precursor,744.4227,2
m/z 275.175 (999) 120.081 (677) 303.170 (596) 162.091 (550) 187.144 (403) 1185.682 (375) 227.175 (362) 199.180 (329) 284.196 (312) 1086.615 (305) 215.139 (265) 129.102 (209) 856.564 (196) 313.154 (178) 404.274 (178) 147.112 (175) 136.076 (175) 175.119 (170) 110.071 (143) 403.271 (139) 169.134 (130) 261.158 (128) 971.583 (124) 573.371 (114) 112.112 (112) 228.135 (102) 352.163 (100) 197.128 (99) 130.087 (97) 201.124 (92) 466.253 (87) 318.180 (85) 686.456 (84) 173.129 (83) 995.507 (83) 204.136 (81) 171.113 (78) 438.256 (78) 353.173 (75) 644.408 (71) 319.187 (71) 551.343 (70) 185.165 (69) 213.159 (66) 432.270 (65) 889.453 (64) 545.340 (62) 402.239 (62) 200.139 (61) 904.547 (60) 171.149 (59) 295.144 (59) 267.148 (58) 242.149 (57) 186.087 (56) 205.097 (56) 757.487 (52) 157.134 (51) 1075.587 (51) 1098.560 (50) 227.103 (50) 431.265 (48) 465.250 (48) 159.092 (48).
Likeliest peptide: (+26.02)-IYVDDGLISLVVR
Match confidence: 0.75
Runners-up: anything else (0.25)
Identified fragments: 112.112 -> a1; 136.076 -> Y immonium; 175.119 -> y1; 275.175 -> a2; 284.196 -> internal-GLI; 303.170 -> b2; 402.239 -> b3; 573.371 -> y5; 686.456 -> y6; 856.564 -> y8; 971.583 -> y9; 1086.615 -> y10; 1185.682 -> y11

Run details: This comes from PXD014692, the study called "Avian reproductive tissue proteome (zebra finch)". Sample from Taeniopygia guttata. Conditions of this sample: run type: fraction series; extract: RIPA buffer protein extract, SDS-PAGE in-gel tryptic digest. The proteins underwent trypsin digestion. How were the spectra acquired? On Q Exactive, using HCD.